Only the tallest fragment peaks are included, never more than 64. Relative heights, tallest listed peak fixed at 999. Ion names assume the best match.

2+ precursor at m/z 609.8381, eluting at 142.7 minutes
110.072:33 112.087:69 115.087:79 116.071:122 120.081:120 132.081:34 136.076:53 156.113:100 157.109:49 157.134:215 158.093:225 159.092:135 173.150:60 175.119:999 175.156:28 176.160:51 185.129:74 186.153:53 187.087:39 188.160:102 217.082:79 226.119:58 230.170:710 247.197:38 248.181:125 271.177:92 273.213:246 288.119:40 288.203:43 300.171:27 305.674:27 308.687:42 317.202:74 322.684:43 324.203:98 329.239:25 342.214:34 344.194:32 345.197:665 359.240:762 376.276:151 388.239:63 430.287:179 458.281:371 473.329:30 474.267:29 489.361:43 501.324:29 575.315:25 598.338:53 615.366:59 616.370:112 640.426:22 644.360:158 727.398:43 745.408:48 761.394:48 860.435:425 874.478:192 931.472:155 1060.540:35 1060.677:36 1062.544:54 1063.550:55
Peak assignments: 112.087: immonium R-NH3; 157.109: y1-H2O+; 157.134: int. AI-CO; 158.093: y1-NH3+; 159.092: immonium W; 175.119: y1+; 185.129: int. AI; 217.082: int. TD; 230.170: tag ion; 271.177: y2-NH3+; 288.119: int. TDA; 288.203: y2+; 300.171: int. LW; 317.202: a1+; 342.214: y3-NH3+; 345.197: b1+; 359.240: y3+; 430.287: a2+; 458.281: b2+; 474.267: y4+; 575.315: y5+; 616.370: a3+; 644.360: b3+; 727.398: b4-H2O+; 745.408: b4+; 761.394: y6+; 860.435: b5+; 874.478: y7+; 931.472: b6+
Sequence: (tmt)-DLWTDAIR
How sure: 0.99
Runners-up: none close
Mods: a TMT 6/10/11-plex tag on the N-terminus; Theoretical neutral mass: 1217.6607 Da; Bond coverage: 7 of 7

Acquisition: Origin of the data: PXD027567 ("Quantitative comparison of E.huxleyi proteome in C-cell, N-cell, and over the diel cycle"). The sample originates from Emiliania huxleyi. Proteins were subjected to digestion with trypsin. The peptide ions were fragmented by HCD; the mass spectrometer was Q Exactive HF.